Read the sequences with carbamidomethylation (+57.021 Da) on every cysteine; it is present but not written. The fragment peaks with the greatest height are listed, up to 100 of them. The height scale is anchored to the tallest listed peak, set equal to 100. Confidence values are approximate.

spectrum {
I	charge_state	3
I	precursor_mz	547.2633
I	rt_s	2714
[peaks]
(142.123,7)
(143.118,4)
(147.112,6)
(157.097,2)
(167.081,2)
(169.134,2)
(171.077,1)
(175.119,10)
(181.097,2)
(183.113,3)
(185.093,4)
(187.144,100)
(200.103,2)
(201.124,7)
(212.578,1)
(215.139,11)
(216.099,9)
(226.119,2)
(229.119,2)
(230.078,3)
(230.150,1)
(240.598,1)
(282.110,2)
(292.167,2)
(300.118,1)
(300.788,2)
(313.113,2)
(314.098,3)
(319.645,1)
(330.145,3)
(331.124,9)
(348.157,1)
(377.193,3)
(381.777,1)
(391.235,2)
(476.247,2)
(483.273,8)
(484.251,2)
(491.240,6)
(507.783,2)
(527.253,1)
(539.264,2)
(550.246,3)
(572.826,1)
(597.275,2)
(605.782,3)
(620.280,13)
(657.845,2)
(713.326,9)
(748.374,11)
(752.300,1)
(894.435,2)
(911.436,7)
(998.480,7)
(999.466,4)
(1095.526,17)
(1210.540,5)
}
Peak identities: 175.119 -> y1 +R, 377.193 -> y3 +AM, 491.240 -> y4 +N, 620.280 -> y5 +E, 748.374 -> y6 +K, 911.436 -> y7 +Y, 998.480 -> y8 +S, 1095.526 -> y9 +P, 1210.540 -> y10 +D, 605.782 -> y10++, 713.326 -> y12++ +TN, 215.139 -> b2 +TI, 539.264 -> y9-H2O++, 597.275 -> y10-NH3++, 527.253 -> b5-H2O, 187.144 -> a2, 157.097 -> internal-PS-CO, 167.081 -> internal-PS-H2O, 185.093 -> internal-PS, 216.099 -> internal-TN, 230.078 -> internal-ND, 282.110 -> internal-DPS-H2O, 292.167 -> internal-YK, 300.118 -> internal-DPS, 313.113 -> internal-TND-H2O, 330.145 -> internal-PSY-H2O, 331.124 -> internal-TND, 348.157 -> internal-PSY, 476.247 -> internal-PSYK
ID: TITNDPSYKENAMR [99%]
PTMs: none; Calculated mass: 1638.7672 Da; Bonds covered: 10 of 13; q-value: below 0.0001; Precursor neutral mass: 1638.768 Da

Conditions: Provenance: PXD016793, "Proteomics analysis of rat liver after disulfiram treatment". This sample is of Rattus norvegicus origin. Digestion of the proteins employed trypsin. Instrument: Q Exactive, HCD.